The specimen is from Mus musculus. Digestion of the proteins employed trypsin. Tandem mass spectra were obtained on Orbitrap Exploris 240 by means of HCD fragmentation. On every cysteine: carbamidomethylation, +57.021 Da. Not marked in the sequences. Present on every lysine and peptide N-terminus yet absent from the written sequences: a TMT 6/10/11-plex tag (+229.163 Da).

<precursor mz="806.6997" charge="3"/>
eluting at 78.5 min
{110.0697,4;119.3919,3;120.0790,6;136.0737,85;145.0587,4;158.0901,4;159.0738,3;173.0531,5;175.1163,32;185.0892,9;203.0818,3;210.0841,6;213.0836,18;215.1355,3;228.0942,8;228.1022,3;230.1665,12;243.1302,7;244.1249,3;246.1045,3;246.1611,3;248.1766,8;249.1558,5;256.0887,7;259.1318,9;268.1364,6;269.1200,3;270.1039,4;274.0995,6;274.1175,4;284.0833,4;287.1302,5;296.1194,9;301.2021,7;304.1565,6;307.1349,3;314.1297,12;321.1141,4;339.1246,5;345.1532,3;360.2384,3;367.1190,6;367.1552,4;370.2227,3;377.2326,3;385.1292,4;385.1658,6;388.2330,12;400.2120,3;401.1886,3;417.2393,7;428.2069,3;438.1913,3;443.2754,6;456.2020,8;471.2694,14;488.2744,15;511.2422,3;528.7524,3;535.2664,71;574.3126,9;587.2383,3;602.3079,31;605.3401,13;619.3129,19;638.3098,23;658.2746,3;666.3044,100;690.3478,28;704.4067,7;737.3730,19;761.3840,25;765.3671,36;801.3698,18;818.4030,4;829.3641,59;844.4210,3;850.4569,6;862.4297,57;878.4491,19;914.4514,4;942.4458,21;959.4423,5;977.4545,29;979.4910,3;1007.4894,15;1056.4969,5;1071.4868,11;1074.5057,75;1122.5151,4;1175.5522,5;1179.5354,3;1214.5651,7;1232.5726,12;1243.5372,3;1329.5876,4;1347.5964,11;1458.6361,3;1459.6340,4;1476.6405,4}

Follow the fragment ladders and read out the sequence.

Neutral precursor mass: 2417.077 Da, from m/z 806.6997 at charge 3+.

For the y series, read from the C-terminus and start from water plus a proton (19.018):
y1 175.1163: +156.0985 = R
y2 304.1565: +129.0402 = E
y3 417.2393: +113.0828 = L/I
y4 488.2744: +71.0351 = A
y5 619.3129: +131.0385 = M
y6 690.3478: +71.0349 = A
y7 761.3840: +71.0362 = A
y8 862.4297: +101.0457 = T
y9 977.4545: +115.0248 = D
y10 1074.5057: +97.0512 = P
y11 1175.5522: +101.0465 = T
y12 1232.5726: +57.0204 = G
y13 1347.5964: +115.0238 = perhaps D
y14 1476.6405: +129.0441 = E
Final y -> MH+: 941.44 = unidentified residues

Starting from a proton (1.007), the b series reads from the N-terminus:
b1 301.2021: +300.1948 = A with the terminal +229.16
b2 388.2330: +87.0309 = S
b3 535.2664: +147.0334 = M(+15.99)
b4 666.3044: +131.0380 = M
b5 829.3641: +163.0597 = Y
b6 942.4458: +113.0817 = L/I
b7 1071.4868: +129.0410 = E
b9 1243.5372: +172.0504 = a gap that fits D + G (order open)

Sequence with mass gaps: ASM(ox)MYLE[115.0238 Da]GTPDTAAMALER. Read L as L or I.

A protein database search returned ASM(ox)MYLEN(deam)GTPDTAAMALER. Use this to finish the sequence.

115.0238 = N(deam) (calculated 115.027)
The peptide's calculated mass is 2417.112 Da.

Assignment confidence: very strong, 99%
Fragment assignments: b4 (666.3044) | imm(Y) (136.0737) | y10 (1074.5057) | b3 (535.2664) | b5 (829.3641) | y8 (862.4297) | b5-CH4SO (765.3671) | y1 (175.1163) | b4-CH4SO (602.3079) | y9 (977.4545) | y6 (690.3478) | y7 (761.3840) | a4 (638.3098) | b6 (942.4458) | y5 (619.3129) | b6-CH4SO (878.4491) | a5 (801.3698) | int. PD (213.0836) | y4 (488.2744) | b7-CH4SO (1007.4894) | b3-CH4SO (471.2694) | int. TPD (314.1297) | y12 (1232.5726) | b2 (388.2330) | whole tag (230.1665) | y13 (1347.5964) | b7 (1071.4868) | int. TPD-H2O (296.1194) | int. PD-CO (185.0892) | int. PDTAA (456.2020) | y12-H2O (1214.5651) | y3 (417.2393) | int. LE (243.1302) | b1 (301.2021) | int. N(deam)GT-H2O (256.0887) | y2 (304.1565) | int. PDTA (385.1658) | int. N(deam)GT (274.0995) | y10-H2O (1056.4969) | y9-H2O (959.4423) | y11 (1175.5522) | y2-NH3 (287.1302) | int. N(deam)G (173.0531) | y14 (1476.6405) | y13-H2O (1329.5876) | a6 (914.4514) | int. AAM (274.1175) | b8-CH4SO (1122.5151) | int. N(deam)G-CO (145.0587) | y14-H2O 13C (1459.6340) | y1-NH3 (158.0901) | int. AM (203.0818) | int. LE-CO (215.1355) | y3-NH3 (400.2120) | b9-CH4SO (1179.5354) | int. GT (159.0738) | y10-H2O 2+ (528.7524) | int. PDTAAM (587.2383) | b9 (1243.5372) | int. AAMA (345.1532) | b2-H2O (370.2227) | a2 (360.2384) | y14-H2O (1458.6361) | y8-H2O (844.4210) | int. TAA (244.1249)